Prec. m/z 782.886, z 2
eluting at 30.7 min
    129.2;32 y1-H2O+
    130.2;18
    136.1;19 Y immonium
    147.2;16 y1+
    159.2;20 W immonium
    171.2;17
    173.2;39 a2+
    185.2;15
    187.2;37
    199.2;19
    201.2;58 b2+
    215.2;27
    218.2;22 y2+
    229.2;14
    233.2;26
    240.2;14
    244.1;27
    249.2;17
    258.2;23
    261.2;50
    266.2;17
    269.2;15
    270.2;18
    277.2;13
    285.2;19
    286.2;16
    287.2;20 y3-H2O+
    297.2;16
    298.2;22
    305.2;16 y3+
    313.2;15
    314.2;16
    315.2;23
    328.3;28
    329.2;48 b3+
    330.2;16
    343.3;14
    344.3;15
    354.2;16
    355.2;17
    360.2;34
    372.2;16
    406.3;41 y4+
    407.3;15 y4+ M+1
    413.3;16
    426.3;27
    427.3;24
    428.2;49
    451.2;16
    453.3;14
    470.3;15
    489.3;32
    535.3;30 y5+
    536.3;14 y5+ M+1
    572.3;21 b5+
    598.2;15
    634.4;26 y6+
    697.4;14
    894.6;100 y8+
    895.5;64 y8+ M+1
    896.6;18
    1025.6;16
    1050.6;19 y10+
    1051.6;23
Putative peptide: AEQWGVPYVETSAK [99%]
Modifications: none
Molecular formula: C71H105N17O23
Monoisotopic mass: 1563.7569 Da
Intensity explained: 40%
Backbone bonds with an ion: 11 of 13
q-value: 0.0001
Source protein: small monomeric GTPase (102656587, A0A7M7IL53)
Protein's organism: Apis mellifera
Neutral mass: 1563.757 Da
Stretches of unproven order: A1-E2, P7-Y8

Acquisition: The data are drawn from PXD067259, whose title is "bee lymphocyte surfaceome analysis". Organism of origin: Apis mellifera. Conditions of this sample: material: hemocytes; extract: cell-surface tryptic shaving peptides. The proteins were cleaved with trypsin. Instrument = Orbitrap Exploris 240; fragmentation = HCD. Low-resolution MS/MS; allow 0.5 m/z on fragment masses.